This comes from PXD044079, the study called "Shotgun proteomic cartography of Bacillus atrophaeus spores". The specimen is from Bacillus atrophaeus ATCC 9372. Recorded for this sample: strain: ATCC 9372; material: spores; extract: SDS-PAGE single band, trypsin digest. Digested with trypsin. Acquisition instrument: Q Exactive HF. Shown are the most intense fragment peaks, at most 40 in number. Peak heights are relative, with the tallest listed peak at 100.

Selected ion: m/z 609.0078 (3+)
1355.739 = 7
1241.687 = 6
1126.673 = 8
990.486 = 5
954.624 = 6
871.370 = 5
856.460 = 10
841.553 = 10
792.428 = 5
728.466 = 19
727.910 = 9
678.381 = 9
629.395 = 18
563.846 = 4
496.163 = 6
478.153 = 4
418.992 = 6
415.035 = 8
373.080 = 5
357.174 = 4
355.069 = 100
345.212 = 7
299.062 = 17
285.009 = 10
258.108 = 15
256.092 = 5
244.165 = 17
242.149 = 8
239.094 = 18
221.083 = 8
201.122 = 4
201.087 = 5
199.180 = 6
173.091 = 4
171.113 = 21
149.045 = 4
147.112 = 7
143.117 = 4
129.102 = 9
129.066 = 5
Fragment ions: int(GA) 129.066; y1-H2O 129.102; a2 143.117; y1 147.112; b2 171.113; int(AE-CO) 173.091; int(AE) 201.087; int(VT) 201.122; b3 242.149; y2 244.165; int(GAE) 258.108; y3 345.212; int(GAEV) 357.174; y11 2+ 563.846; y6 629.395; y13 2+ 678.381; y14 2+ 727.910; y7 728.466; y15 2+ 792.428; y8 841.553; y17 2+ 856.460; b9 871.370; y9 954.624; y11 1126.673; y12 1241.687; y13 1355.739
Peptide call: IGAEVNDGDLLVGKVTPK, 99%
Formula: C80H137N21O27 | Monoisotopic mass: 1823.9993 Da | Precursor error: +1.3 ppm | Source protein: DNA-directed RNA polymerase subunit beta (rpoB, A0ABM5M3Q1) | Protein positions: 832-849 | Taxon: Bacillus atrophaeus | Residues whose order the peaks leave open: G8-D9, G13-V15